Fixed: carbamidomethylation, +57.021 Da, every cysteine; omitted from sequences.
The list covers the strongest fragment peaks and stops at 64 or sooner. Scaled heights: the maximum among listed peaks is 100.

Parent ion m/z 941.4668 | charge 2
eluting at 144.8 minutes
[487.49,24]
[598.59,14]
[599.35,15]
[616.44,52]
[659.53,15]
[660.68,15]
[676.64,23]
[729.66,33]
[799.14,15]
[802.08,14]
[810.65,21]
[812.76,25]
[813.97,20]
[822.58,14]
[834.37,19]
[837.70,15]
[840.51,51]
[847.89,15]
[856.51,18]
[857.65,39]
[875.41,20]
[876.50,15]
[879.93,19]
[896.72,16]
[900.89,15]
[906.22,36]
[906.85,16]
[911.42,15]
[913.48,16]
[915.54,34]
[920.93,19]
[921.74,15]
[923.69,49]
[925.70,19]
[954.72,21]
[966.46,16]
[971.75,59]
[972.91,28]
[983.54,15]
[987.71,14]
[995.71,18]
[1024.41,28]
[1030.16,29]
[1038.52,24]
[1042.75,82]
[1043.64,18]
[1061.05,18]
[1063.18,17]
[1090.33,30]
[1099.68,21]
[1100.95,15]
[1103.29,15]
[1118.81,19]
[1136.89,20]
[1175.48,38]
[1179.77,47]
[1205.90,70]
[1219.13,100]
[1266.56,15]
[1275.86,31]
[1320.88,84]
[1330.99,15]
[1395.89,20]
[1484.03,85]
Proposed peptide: AVN[Deamidated]LYDYANQLEQALR
Assignment confidence: probable
Also possible: n/a
Modified residues: deamidation on N3 | Chemical formula: C83H128N22O28 | Calculated monoisotopic mass: 1880.9268 Da | Precursor mass error: -4.1 ppm | Backbone bonds with an ion: 11 of 15 | Protein: UPF0342 protein NWMN_1737 (NWMN_1737, A6QI27) | Position in protein: 2-17 | Order not fixed by the main ion series: V2-N3, Q13-R16
Labelled peaks: y12 at 1484.03 | y11 at 1320.88 | y9 at 1042.75 | y10 at 1205.90 | y8 at 971.75 | y5 at 616.44 | b7 at 840.51 | y7 at 857.65 | y15^2+ at 906.22 | y6 at 729.66 | y8 13C at 972.91 | y4 at 487.49 | y8-17 at 954.72 | b12 at 1395.89 | y9 13C at 1043.64 | b6-18 at 659.53 | y13^2+ at 799.14 | b7-18 at 822.58

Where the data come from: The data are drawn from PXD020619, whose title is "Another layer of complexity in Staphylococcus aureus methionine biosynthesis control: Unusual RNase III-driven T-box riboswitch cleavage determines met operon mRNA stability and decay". Origin (species): Staphylococcus aureus subsp. aureus str. Newman. Enzymatic digestion was performed using trypsin. Fragmentation mode: CID. Fragment m/z values are accurate only to about 0.5.